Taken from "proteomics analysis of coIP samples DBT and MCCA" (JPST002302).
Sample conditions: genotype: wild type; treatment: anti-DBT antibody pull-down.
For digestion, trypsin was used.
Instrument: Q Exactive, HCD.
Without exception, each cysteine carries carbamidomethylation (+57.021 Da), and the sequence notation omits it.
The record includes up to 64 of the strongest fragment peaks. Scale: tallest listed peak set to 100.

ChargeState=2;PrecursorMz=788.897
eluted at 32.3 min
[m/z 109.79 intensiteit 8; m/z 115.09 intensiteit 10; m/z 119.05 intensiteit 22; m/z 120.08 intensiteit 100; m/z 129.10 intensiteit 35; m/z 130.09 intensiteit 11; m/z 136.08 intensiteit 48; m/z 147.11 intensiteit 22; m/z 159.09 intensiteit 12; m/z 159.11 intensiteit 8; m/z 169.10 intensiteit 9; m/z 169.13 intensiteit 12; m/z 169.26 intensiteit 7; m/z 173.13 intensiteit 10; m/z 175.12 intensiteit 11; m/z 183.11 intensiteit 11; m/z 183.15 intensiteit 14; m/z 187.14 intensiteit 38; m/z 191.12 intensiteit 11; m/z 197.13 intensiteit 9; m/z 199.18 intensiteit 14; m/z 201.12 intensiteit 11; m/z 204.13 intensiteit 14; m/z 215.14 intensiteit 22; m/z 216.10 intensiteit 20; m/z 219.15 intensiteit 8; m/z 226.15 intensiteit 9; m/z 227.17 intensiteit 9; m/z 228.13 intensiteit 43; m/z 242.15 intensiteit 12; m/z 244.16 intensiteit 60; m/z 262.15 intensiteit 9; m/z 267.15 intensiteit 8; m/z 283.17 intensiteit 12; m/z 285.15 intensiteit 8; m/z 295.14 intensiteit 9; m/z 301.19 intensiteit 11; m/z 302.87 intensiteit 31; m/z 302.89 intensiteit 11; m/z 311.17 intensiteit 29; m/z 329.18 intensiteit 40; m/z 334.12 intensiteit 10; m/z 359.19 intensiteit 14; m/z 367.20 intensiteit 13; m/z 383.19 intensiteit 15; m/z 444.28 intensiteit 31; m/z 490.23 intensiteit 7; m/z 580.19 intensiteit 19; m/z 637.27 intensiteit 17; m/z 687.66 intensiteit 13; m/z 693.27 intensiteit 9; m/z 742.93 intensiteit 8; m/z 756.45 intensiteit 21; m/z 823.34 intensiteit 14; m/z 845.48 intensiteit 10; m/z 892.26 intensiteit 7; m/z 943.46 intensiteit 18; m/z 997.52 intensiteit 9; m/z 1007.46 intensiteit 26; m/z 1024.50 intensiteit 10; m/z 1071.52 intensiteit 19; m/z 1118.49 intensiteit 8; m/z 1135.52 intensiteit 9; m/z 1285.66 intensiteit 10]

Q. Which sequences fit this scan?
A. INTLQAIWM[Oxidation]MDPK [95%] or INTLQAIWMM[Oxidation]DPK [5%]
These differ only in where the modification sits.

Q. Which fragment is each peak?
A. 147.11 (y1+); 244.16 (y2+); 359.19 (y3+); 490.23 (y4+); 637.27 (y5+); 823.34 (y6+); 1007.46 (y8+); 1135.52 (y9+); 228.13 (b2+); 329.18 (b3+); 129.10 (y1-H2O+); 130.09 (y1-NH3+); 226.15 (y2-H2O+); 943.46 (y8-CH4SO+); 1071.52 (y9-CH4SO+); 1118.49 (y9-NH3+); 1285.66 (y11-CH4SO+); 311.17 (b3-H2O+); 301.19 (a3+); 580.19 (internal-WM[Oxidation]MD); 159.09 (immonium W)

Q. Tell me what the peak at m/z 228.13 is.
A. The signal at m/z 228.13 is annotated b2+: the first 2 residues (IN), charge 1+.

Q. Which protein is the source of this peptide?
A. Heat shock protein 75 kDa, mitochondrial (Trap1, Q9CQN1), residues 294 to 306.

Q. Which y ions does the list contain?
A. y1, y2, y3, y4, y5, y6, y8 and y9.